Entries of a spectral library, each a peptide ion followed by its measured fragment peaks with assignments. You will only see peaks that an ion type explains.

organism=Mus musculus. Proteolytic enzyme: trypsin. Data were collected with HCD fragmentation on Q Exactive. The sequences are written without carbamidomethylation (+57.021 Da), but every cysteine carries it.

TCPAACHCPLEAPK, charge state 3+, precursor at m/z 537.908
130.0861 | 8% y1-NH3
133.0428 | 7% Imm-C(cam)
141.1017 | 15% internal-PA-CO
147.1121 | 12% y1
169.0966 | 14% internal-PA
226.1540 | 10% y2-H2O
234.0907 | 19% a2
240.1334 | 12% internal-PAA
244.1656 | 63% y2
262.0854 | 30% b2
315.2032 | 19% y3
400.1663 | 7% internal-CPAA
476.2371 | 6% y8++
556.2524 | 8% y9++
591.7727 | 18% y10++
627.2937 | 22% y11++
654.3843 | 28% y6
675.8192 | 100% y12++
697.2551 | 22% internal-PAACHC
814.4171 | 16% y7
951.4810 | 15% y8
1111.5057 | 9% y9
1182.5435 | 6% y10
Match confidence: 99%

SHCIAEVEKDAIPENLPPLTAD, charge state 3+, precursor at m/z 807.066
134.0446 | 9% y1
145.0969 | 16% internal-TA-CO
173.0916 | 26% internal-TA
183.1490 | 9% internal-IP-CO
195.1124 | 7% internal-PP
205.0816 | 19% y2
211.1430 | 6% internal-IP
225.0979 | 46% b2
227.1022 | 13% internal-PE
306.1290 | 11% y3
308.1956 | 27% internal-LPP
341.1449 | 39% internal-PEN
385.1286 | 24% b3
409.2458 | 20% internal-PPLT
428.2481 | 10% internal-KDAI
454.2300 | 19% internal-IPEN
480.2812 | 7% internal-PPLTA
516.2657 | 12% y5
569.2538 | 9% b5
595.3073 | 14% y6-H2O
613.3185 | 100% y6
698.2915 | 18% b6
797.3602 | 19% b7
847.4022 | 7% b15++
926.4056 | 19% b8
1066.5490 | 12% y10
1353.6467 | 31% b12
Match confidence: 99%